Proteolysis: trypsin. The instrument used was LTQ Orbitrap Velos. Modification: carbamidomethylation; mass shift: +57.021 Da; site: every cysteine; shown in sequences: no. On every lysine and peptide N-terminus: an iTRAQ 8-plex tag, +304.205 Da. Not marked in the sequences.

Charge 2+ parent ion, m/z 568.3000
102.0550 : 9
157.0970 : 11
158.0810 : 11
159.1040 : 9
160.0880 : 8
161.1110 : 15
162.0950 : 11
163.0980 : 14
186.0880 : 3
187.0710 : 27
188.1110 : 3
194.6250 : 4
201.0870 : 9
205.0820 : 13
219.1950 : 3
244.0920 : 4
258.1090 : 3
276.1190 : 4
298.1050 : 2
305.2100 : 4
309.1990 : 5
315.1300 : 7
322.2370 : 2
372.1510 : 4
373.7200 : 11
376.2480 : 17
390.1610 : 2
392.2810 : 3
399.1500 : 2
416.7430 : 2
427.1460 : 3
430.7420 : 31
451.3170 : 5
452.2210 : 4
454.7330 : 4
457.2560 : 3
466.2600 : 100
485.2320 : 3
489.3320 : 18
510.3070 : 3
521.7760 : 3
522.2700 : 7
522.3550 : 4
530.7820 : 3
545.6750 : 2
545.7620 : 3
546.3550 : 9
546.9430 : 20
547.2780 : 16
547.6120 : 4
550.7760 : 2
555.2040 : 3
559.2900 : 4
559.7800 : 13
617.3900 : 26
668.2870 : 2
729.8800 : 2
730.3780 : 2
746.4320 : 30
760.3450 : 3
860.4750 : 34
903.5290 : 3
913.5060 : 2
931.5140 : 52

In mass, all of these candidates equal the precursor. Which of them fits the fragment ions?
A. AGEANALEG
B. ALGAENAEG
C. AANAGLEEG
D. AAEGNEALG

Answer: B
The b and y ion matches total 4 for A, 11 for B, 4 for C and 2 for D.

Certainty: 99%
Peak annotations:
  102.0550 immonium E
  186.0880 internal NA
  187.0710 y2-H2O
  201.0870 internal AE
  205.0820 y2
  244.0920 internal EN
  258.1090 y3-H2O
  276.1190 y3
  305.2100 whole tag
  315.1300 internal AEN
  372.1510 y4-H2O
  376.2480 b1
  390.1610 y4
  489.3320 b2
  546.3550 b3
  559.2900 precursor-H2O(2+)
  559.7800 precursor-NH3(2+)
  617.3900 b4
  746.4320 b5
  760.3450 y8
  860.4750 b6
  913.5060 b7-H2O
  931.5140 b7